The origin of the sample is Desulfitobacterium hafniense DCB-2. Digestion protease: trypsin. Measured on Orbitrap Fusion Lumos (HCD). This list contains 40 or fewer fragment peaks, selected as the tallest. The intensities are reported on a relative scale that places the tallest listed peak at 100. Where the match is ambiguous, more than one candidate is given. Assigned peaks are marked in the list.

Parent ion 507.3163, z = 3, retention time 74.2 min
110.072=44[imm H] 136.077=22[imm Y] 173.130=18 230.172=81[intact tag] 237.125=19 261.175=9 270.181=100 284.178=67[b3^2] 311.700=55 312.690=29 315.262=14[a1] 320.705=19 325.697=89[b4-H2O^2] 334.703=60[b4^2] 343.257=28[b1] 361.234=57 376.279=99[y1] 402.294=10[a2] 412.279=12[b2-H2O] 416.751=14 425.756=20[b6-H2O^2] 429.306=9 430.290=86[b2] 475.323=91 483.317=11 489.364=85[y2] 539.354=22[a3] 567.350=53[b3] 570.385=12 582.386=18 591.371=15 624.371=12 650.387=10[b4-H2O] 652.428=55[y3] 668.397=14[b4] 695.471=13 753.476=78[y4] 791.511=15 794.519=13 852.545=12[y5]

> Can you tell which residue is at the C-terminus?
K (lysine).

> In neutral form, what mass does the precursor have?
The m/z less the proton mass (1.00728), all multiplied by 3, is 1518.927 Da.

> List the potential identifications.
(+229.16)-LSHTVTYLK(+229.16)
Certainty: very high

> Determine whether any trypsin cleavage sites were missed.
No missed cleavages.

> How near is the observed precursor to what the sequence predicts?
The deviation from the calculated m/z of 507.3131 is +6.2 ppm.

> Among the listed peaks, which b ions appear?
b1, b2, b3 and b4.

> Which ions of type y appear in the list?
y1, y2, y3, y4 and y5.